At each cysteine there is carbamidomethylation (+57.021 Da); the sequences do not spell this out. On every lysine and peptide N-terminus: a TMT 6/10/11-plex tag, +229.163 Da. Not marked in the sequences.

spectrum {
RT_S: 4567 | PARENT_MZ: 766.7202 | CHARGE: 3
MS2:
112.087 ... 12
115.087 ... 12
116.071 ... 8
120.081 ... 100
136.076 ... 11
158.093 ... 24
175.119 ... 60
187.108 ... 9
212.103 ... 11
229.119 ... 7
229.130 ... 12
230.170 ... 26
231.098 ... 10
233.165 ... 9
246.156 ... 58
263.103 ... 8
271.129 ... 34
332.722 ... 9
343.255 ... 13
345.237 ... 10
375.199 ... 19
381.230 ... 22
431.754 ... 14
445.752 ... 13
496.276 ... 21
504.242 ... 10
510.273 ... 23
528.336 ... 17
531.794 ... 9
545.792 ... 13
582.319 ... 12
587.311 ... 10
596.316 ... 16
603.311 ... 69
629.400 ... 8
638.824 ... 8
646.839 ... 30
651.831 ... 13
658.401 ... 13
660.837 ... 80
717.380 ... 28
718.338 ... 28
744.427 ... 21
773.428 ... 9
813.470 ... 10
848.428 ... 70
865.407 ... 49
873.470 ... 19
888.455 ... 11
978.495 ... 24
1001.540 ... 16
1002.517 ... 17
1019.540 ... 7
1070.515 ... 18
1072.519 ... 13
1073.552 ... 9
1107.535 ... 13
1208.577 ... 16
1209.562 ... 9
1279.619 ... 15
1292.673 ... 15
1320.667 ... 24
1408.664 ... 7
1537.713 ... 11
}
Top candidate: IFRDEEATEIFDVEEAR
Confidence: 99%
Modified residues: only the fixed ones | Monoisotopic mass: 2297.1378 Da | Error: +0.4 ppm | Share of listed intensity explained: 76% | Order taken from the database: F2-D4
What each peak is: 112.087: immonium R-NH3; 120.081: immonium F; 158.093: y1-NH3; 175.119: y1; 229.119: int. VE; 229.130: y2-NH3; 230.170: intact tag; 231.098: int. TE; 246.156: y2; 263.103: int. FD; 343.255: b1; 375.199: y3; 381.230: b4 2+; 445.752: b5 2+; 504.242: y4; 510.273: b6 2+; 545.792: b7 2+; 587.311: b8-H2O 2+; 596.316: b8 2+; 603.311: y5; 629.400: b3-NH3; 651.831: b9-H2O 2+; 660.837: b9 2+; 717.380: b10 2+; 718.338: y6; 744.427: b4-NH3; 848.428: b12 2+; 865.407: y7; 873.470: b5-NH3; 978.495: y8; 1002.517: b6-NH3; 1019.540: b6; 1073.552: b7-NH3; 1107.535: y9; 1208.577: y10; 1279.619: y11; 1292.673: a9; 1320.667: b9; 1408.664: y12; 1537.713: y13

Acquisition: Sample: Drosophila melanogaster. Conditions of this sample: extract: iPOND streptavidin pull-down of EdU-labelled nascent chromatin; multiplexed conditions: EdU pulse and thymidine chase replicates. Protease: trypsin. Fragmentation used: HCD.